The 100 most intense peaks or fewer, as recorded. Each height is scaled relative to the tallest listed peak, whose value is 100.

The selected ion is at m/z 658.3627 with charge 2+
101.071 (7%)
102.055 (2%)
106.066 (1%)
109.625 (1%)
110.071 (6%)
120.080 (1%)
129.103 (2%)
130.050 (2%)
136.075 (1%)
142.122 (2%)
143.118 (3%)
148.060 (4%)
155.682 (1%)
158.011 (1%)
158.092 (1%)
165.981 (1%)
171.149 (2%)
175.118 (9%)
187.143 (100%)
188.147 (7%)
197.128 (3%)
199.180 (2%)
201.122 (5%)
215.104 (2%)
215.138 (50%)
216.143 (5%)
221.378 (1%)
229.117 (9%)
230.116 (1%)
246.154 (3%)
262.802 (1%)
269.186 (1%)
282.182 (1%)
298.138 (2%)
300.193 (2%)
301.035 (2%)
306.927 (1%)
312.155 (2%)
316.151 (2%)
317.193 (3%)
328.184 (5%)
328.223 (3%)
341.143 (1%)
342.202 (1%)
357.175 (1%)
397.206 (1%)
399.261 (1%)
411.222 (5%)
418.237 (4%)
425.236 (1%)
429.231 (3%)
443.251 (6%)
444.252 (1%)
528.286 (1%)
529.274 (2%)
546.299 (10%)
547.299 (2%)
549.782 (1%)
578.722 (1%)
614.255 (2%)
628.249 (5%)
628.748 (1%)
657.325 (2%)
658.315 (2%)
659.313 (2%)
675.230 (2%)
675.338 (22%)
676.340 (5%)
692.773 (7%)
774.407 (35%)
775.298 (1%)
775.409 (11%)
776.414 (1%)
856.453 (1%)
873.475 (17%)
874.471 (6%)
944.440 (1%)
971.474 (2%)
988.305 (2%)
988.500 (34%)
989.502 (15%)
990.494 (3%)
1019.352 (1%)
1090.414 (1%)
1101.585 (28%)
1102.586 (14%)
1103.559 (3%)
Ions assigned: 187.143 (a2), 215.138 (b2), 774.407 (y7), 988.500 (y9), 1101.585 (y10), 675.338 (y6), 873.475 (y8), 989.502 (y9 iso1), 1102.586 (y10 iso1), 775.409 (y7 iso1), 546.299 (y5), 229.117 (ID internal), 175.118 (y1), 101.071 (Imm-Q), 188.147 (a2 iso1), 874.471 (y8 iso1), 443.251 (b4), 201.122 (ID-28 internal), 328.184 (IDV internal), 676.340 (y6 iso1), 216.143 (b2 iso1), 418.237 (y4), 246.154 (y2), 197.128 (b2-18), 317.193 (y3), 328.223 (b3), 529.274 (y5-17), 547.299 (y5 iso1), 102.055 (Imm-E), 971.474 (y9-17), 342.202 (IID internal), 776.414 (y7 iso2), 425.236 (b4-18), 528.286 (y5-18), 444.252 (b4 iso1), 357.175 (VEQ internal), 856.453 (y8-17), 158.092 (y1-17)
Best hit: TIIDVVEQTAAR - 99%
Modifications: none; Monoisotopic mass: 1314.7143 Da; Precursor error: -2.6 ppm; Matched intensity: 82%; Bonds covered: 10 of 11; Protein: Imidazole glycerol phosphate synthase subunit HisF (hisF, A0A0K2G8I8); Location: 61-72; Protein's organism: Nitrospira moscoviensis; Neutral mass: 1314.711 Da; Stretches of unproven order: T1-I2

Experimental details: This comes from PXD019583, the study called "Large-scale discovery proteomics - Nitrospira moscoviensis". Derived from Nitrospira moscoviensis. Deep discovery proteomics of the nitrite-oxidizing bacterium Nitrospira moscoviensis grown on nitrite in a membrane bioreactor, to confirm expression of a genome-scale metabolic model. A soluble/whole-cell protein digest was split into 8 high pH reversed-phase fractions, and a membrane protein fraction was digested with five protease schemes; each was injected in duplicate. Sample conditions: run type: fraction series; strain: M-1; genome: NZ_CP011801.1; material: cells; medium: NOB mineral salts medium with nitrite; setting: membrane bioreactor, steady state; extract: soluble protein fraction, high pH reversed-phase fractionated; fraction: high pH fraction 3. Protein digestion was performed with trypsin. Data acquired on Q Exactive.